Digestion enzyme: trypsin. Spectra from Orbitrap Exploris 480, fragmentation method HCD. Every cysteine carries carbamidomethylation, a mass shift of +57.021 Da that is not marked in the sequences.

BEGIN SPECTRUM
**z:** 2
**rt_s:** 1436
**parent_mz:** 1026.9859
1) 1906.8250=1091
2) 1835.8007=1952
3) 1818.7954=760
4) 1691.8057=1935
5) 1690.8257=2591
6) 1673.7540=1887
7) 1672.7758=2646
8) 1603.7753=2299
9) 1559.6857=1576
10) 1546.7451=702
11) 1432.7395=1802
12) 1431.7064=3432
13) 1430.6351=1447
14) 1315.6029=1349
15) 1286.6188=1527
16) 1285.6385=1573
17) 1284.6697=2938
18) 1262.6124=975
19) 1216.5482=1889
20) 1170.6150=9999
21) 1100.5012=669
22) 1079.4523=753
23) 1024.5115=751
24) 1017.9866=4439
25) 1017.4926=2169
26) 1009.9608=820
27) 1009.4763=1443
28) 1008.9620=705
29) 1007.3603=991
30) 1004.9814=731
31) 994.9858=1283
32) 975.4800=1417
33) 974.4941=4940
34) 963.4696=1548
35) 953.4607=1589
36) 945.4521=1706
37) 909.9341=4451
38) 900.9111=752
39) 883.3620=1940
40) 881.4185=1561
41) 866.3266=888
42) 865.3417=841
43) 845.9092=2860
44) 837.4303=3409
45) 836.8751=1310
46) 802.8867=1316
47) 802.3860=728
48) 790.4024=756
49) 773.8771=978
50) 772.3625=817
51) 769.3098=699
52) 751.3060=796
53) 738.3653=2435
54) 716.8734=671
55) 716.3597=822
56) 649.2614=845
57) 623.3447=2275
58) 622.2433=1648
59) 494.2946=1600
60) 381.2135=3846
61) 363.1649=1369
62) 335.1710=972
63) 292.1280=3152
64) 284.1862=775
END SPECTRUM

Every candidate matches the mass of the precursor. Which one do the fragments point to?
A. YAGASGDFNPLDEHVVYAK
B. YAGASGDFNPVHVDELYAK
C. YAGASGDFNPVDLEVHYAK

Answer: B, YAGASGDFNPVHVDELYAK. Matches (b and y ions) = 23 for A, 32 for B and 24 for C.

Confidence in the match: 99%
Annotated peaks: 1170.62 -> y10; 974.49 -> y8; 909.93 -> y17^2; 1017.99 -> parent-H2O^2; 381.21 -> y3; 1431.71 -> y12; 837.43 -> y7; 292.13 -> b3; 1284.67 -> y11; 845.91 -> y15^2; 1672.78 -> b16; 1690.83 -> y15; 738.37 -> y6; 1603.78 -> y14; 623.34 -> y5; 1835.80 -> b17; 883.36 -> b9; 1216.55 -> b12; 1673.75 -> y15-NH3; 945.45 -> y18^2; 622.24 -> b7; 494.29 -> y4; 1559.69 -> b15; 881.42 -> y16^2; 1430.64 -> b14; 363.16 -> b4; 1315.60 -> b13; 802.89 -> y14^2 13C; 836.88 -> b16^2; 1906.83 -> b18; 773.88 -> y13^2; 335.17 -> a4; 866.33 -> b9-NH3; 865.34 -> b9-H2O; 716.36 -> y12^2; 751.31 -> b8-H2O; 1818.80 -> b17-NH3; 802.39 -> y14^2; 1546.75 -> y13; 769.31 -> b8